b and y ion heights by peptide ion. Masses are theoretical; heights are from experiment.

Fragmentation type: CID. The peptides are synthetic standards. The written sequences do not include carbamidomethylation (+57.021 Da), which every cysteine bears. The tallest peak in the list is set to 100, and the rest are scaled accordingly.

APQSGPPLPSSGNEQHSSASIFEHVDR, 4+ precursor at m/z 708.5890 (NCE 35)
263.640, 2 = y4^2
290.146, 2 = y2
297.156, 2 = b3
384.188, 4 = b4
389.214, 4 = y3
401.696, 6 = y6^2
441.209, 16 = b5
462.225, 1 = y12^3
501.754, 2 = y8^2
504.911, 2 = y13^3
526.273, 10 = y4
538.262, 8 = b6
547.925, 1 = y14^3
580.788, 3 = y10^2
585.940, 1 = y15^3
604.947, 2 = y16^3
624.304, 9 = y11^2
633.958, 7 = y17^3
635.315, 2 = b7
655.316, 7 = y5
692.834, 11 = y12^2
695.319, 100 = y19^3
733.014, 2 = y20^3
748.399, 30 = b8
756.863, 1 = y13^2
765.365, 4 = y21^3
792.874, 6 = b16^2
797.716, 49 = y22^3
802.384, 16 = y6
815.047, 4 = b24^3
816.723, 19 = y23^3
821.384, 2 = y14^2
836.390, 1 = b17^2
845.733, 28 = y24^3
878.406, 6 = y15^2
879.906, 2 = b18^2
888.420, 12 = y25^3
906.917, 12 = y16^2
915.468, 6 = y7
932.484, 2 = b10
950.433, 16 = y17^2
958.940, 6 = b20^2
993.949, 11 = y18^2
1002.500, 4 = y8
1015.482, 7 = b21^2
1042.475, 70 = y19^2
1073.537, 2 = y9
1089.016, 1 = b22^2
1099.017, 2 = y20^2
1147.543, 12 = y21^2
1153.538, 2 = b23^2
1160.569, 2 = y10
1247.601, 1 = y11

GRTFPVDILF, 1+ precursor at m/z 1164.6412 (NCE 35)
462.246, 2 = b4
658.367, 1 = b6
703.403, 1 = y6
773.394, 100 = b7
886.478, 4 = b8
999.562, 8 = b9

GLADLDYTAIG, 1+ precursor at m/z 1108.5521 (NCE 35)
585.288, 3 = b6
748.351, 8 = b7
849.399, 13 = b8
920.436, 52 = b9
938.447, 2 = y9
1033.520, 100 = b10

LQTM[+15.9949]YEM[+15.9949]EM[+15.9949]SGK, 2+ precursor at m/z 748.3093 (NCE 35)
242.150, 15 = b2
291.166, 9 = y3
343.198, 5 = b3
438.202, 7 = y4
490.233, 7 = b4
503.696, 2 = y8^2
567.244, 11 = y5
577.214, 5 = y9^2
627.738, 72 = y10^2
653.296, 8 = b5
691.767, 10 = y11^2
714.280, 22 = y6
782.339, 6 = b6
843.322, 32 = y7
929.374, 7 = b7
1006.386, 46 = y8
1058.417, 5 = b8
1153.421, 30 = y9
1205.452, 6 = b9
1254.469, 100 = y10
1292.484, 6 = b10
1349.506, 4 = b11

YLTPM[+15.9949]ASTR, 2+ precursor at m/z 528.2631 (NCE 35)
277.155, 40 = b2
339.666, 27 = y6^2
363.199, 2 = y3
378.202, 50 = b3
434.236, 4 = y4
581.271, 4 = y5
678.324, 100 = y6
779.372, 90 = y7
780.360, 33 = b7

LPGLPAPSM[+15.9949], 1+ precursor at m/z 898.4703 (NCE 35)
268.166, 3 = b3
350.138, 56 = y3
381.250, 4 = b4
421.175, 3 = y4
478.302, 2 = b5
518.228, 100 = y5
549.340, 55 = b6
631.312, 7 = y6
646.392, 2 = b7
688.333, 13 = y7
733.424, 11 = b8
785.386, 15 = y8

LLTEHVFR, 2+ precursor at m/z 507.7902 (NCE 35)
175.119, 3 = y1
227.175, 15 = b2
279.661, 12 = y4^2
322.187, 16 = y2
328.223, 6 = b3
344.182, 2 = y5^2
394.706, 93 = y6^2
421.256, 15 = y3
451.248, 35 = y7^2
457.266, 3 = b4
558.315, 36 = y4
594.325, 7 = b5
687.357, 22 = y5
693.393, 11 = b6
788.405, 100 = y6
840.461, 5 = b7
901.489, 3 = y7

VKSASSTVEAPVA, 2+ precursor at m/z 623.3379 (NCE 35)
228.171, 2 = b2
286.176, 44 = y3
315.203, 2 = b3
357.213, 17 = y4
386.240, 2 = b4
473.272, 5 = b5
480.753, 3 = b10^2
486.256, 7 = y5
529.280, 25 = b11^2
560.304, 22 = b6
578.814, 67 = b12^2
585.324, 6 = y6
661.352, 9 = b7
686.372, 3 = y7
760.420, 25 = b8
773.404, 4 = y8
860.436, 4 = y9
889.463, 31 = b9
960.500, 100 = b10
1018.505, 5 = y11
1057.552, 5 = b11

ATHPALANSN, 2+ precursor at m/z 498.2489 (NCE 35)
173.092, 2 = b2
220.093, 16 = y2
310.151, 19 = b3
334.136, 19 = y3
388.706, 36 = b8^2
405.173, 44 = y4
407.204, 2 = b4
412.206, 5 = y8^2
432.222, 100 = b9^2
462.730, 36 = y9^2
478.241, 22 = b5
518.257, 9 = y5
589.294, 5 = y6
591.325, 67 = b6
662.362, 50 = b7
686.347, 17 = y7
776.405, 53 = b8
823.406, 6 = y8
863.437, 76 = b9

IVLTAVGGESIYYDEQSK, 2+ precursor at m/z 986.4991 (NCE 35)
326.244, 1 = b3
362.203, 2 = y3
427.292, 2 = b4
491.246, 7 = y4
498.329, 10 = b5
597.397, 15 = b6
606.273, 25 = y5
654.419, 7 = b7
711.440, 4 = b8
737.838, 2 = y13^2
769.336, 44 = y6
773.357, 1 = y14^2
823.881, 10 = y15^2
840.483, 21 = b9
880.423, 25 = y16^2
927.515, 10 = b10
932.400, 81 = y7
1040.599, 10 = b11
1045.484, 21 = y8
1132.516, 42 = y9
1203.662, 13 = b12
1261.558, 14 = y10
1318.580, 42 = y11
1366.725, 9 = b13
1375.601, 100 = y12
1474.670, 32 = y13
1481.752, 5 = b14
1545.707, 10 = y14
1610.795, 4 = b15
1646.754, 6 = y15
1738.853, 4 = b16
1825.885, 1 = b17

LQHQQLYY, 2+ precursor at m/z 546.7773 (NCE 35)
182.081, 21 = y1
242.150, 3 = b2
318.167, 3 = b5^2
345.145, 76 = y2
374.709, 4 = b6^2
379.209, 6 = b3
456.240, 91 = b7^2
458.229, 7 = y3
490.235, 1 = y7^2
507.267, 7 = b4
586.287, 4 = y4
635.326, 19 = b5
714.346, 4 = y5
748.410, 100 = b6
851.405, 3 = y6
911.473, 60 = b7

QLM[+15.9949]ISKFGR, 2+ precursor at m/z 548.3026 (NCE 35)
379.209, 7 = y3
427.731, 13 = y7^2
484.273, 20 = y8^2
502.269, 7 = b4
507.304, 100 = y4
594.336, 13 = y5
707.420, 13 = y6
854.455, 13 = y7

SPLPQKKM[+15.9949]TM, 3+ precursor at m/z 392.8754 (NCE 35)
150.058, 5 = y1
185.092, 15 = b2
251.106, 2 = y2
263.622, 4 = y4^2
298.176, 9 = b3
326.195, 4 = b6^2
327.669, 10 = y5^2
440.225, 100 = y7^2
463.760, 2 = b8^2
496.767, 79 = y8^2
514.284, 21 = b9^2
523.287, 41 = b5
526.236, 1 = y4
545.293, 54 = y9^2
654.331, 2 = y5